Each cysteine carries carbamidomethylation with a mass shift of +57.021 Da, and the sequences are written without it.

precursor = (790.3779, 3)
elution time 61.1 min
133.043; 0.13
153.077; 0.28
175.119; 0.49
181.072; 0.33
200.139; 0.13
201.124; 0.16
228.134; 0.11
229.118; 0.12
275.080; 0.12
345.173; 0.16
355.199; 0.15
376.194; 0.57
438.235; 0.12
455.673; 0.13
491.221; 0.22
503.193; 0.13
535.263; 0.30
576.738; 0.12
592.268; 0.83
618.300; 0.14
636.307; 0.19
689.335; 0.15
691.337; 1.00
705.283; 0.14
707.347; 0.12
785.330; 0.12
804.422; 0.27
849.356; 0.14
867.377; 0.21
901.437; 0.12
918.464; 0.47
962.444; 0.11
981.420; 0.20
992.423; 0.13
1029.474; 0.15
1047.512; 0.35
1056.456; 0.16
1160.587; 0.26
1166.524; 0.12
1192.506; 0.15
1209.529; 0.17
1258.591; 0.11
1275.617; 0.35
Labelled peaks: [(691.34, "y6"), (592.27, "y5"), (376.19, "y3"), (175.12, "y1"), (918.46, "y8"), (1047.51, "y9"), (1275.62, "y11"), (181.07, "b1"), (535.26, "b5"), (153.08, "a1"), (804.42, "y7"), (1160.59, "y10"), (491.22, "y4"), (867.38, "b8"), (981.42, "b9"), (636.31, "b6"), (1209.53, "b11"), (201.12, "internal VT"), (345.17, "b7-H2O²⁺"), (355.20, "internal PSAV"), (689.34, "b7-H2O"), (1192.51, "b11-NH3"), (618.30, "b6-H2O"), (133.04, "imm(C(cam))"), (200.14, "internal NL-CO"), (503.19, "internal CNLD"), (229.12, "internal LD"), (901.44, "y8-NH3"), (275.08, "internal CN"), (707.35, "b7"), (228.13, "internal NL"), (1258.59, "y11-NH3")]
Possible peptides:
1. (+43.01)-HPSAVTACNLDLENLVTDSNR 99%
Modified residues: carbamylation on the N-terminus; Chemical formula: C96H157N31O37S; Calculated mass: 2368.1077 Da; Bond coverage: 16 of 20; Precursor neutral mass: 2368.112 Da

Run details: Taxonomy: Homo sapiens. Conditions of this sample: clinical group: histologically normal; time: adult; material: CD4+ T cells; extract: basic reversed-phase peptide fractionation; method: basic reversed-phase fractionation, LTQ Orbitrap Elite; fraction: 08. Proteins were proteolysed with trypsin. Ion dissociation was performed by HCD.